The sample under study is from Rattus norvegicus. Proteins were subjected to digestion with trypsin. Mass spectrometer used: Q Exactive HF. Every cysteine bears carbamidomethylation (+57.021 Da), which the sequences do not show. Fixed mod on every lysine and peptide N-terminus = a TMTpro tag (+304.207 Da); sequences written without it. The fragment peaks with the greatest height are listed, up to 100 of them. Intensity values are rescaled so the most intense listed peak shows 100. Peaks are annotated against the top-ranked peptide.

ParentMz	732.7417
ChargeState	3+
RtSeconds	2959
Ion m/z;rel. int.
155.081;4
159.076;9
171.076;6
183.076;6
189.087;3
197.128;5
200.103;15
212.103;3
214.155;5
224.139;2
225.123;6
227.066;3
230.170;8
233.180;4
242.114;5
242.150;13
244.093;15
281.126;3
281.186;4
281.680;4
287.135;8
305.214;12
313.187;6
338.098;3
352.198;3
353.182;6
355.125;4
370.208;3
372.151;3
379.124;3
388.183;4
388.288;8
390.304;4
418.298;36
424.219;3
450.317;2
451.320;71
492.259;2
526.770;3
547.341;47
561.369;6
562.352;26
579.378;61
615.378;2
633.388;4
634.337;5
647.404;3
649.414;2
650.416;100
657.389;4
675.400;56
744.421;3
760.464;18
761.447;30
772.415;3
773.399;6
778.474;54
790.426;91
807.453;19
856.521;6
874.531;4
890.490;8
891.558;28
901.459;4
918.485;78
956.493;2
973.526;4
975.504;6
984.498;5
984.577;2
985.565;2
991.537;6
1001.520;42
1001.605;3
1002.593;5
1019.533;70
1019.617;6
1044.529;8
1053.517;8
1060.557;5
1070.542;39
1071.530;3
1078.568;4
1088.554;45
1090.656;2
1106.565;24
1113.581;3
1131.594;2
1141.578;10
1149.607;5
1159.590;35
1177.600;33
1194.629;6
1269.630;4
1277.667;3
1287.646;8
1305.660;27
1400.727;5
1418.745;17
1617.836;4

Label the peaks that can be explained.
y1 = 451.320, y2 = 579.378, y3 = 650.416, y4 = 778.474, y5 = 891.558, y6 = 1019.617, y7 = 1090.656, b1 = 418.298, b2 = 547.341, b3 = 675.400, b4 = 790.426, b5 = 918.485, b6 = 1019.533, b7 = 1106.565, b8 = 1177.600, b9 = 1305.660, b10 = 1418.745, b12 = 1617.836, y2-H2O = 561.369, y2-NH3 = 562.352, y2-NH3++ = 281.680, y3-NH3 = 633.388, y4-H2O = 760.464, y4-NH3 = 761.447, y5-NH3 = 874.531, y6-NH3 = 1002.593, b3-H2O = 657.389, b4-H2O = 772.415, b4-NH3 = 773.399, b5-NH3 = 901.459, b6-H2O = 1001.520, b7-H2O = 1088.554, b8-H2O = 1159.590, b9-H2O = 1287.646, b10-H2O = 1400.727, a1 = 390.304, a3 = 647.404, a5 = 890.490, a6 = 991.537, a7 = 1078.568, a8 = 1149.607, a9 = 1277.667, int. SA = 159.076, int. TS-H2O = 171.076, int. TS = 189.087, int. AQ = 200.103, int. QL-CO = 214.155, int. QL = 242.150, int. QD = 244.093, int. SAQ = 287.135, int. AQL = 313.187, int. QLQ = 370.208, int. QDQ = 372.151, int. QTSA = 388.183, intact tag = 305.214

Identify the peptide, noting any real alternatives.
LEQDQTSAQLQAQK
Certainty: 0.99
Alternatives: n/a